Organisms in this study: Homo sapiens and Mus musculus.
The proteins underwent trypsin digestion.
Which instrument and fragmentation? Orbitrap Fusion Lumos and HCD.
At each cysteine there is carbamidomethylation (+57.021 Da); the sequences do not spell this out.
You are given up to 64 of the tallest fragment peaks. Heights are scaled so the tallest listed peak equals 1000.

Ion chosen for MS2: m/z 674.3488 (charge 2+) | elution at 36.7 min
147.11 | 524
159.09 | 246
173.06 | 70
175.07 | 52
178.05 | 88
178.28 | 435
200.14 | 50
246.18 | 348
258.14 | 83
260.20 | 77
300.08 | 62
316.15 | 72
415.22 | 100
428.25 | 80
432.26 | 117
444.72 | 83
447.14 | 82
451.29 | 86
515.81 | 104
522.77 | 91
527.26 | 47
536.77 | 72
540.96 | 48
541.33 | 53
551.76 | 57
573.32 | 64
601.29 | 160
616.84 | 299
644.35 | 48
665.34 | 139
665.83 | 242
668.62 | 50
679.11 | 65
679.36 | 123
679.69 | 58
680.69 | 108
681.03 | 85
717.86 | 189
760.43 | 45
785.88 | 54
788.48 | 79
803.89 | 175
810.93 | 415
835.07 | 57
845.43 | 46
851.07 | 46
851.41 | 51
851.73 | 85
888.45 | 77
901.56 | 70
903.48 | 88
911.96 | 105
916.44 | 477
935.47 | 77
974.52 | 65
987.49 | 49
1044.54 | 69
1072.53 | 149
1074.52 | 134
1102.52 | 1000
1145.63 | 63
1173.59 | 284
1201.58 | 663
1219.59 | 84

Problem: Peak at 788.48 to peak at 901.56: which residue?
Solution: Subtraction gives 113.08, which matches the residue mass of leucine or isoleucine (L/I) (113.08).

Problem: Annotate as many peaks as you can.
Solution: 147.11 (y1 +K) | 246.18 (y2 +V) | 432.26 (y3 +W) | 788.48 (y6 +RSL) | 901.56 (y7 +I) | 451.29 (y7++) | 515.81 (y8++ +E) | 1145.63 (y9 +D) | 573.32 (y9++) | 616.84 (y10++ +S) | 447.14 (b4) | 916.44 (b8) | 1102.52 (b9 +W) | 551.76 (b9++) | 1201.58 (b10 +V) | 601.29 (b10++) | 300.08 (b3-H2O) | 175.07 (a2) | 888.45 (a8) | 1074.52 (a9) | 1173.59 (a10) | 665.34 (prec-H2O++) | 665.83 (prec-NH3++) | 159.09 (W immonium)

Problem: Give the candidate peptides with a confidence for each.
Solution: DSDEIRSLWVK
ID confidence: 99%

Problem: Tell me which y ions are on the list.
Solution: y1, y2, y3, y6, y7, y8, y9 and y10.

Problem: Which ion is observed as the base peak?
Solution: m/z 1102.52 is b9: the first 9 residues (DSDEIRSLW), charge 1+.

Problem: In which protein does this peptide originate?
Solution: AF4/FMR2 family member 3 (AFF3, P51826, Homo sapiens), residues 759 to 769.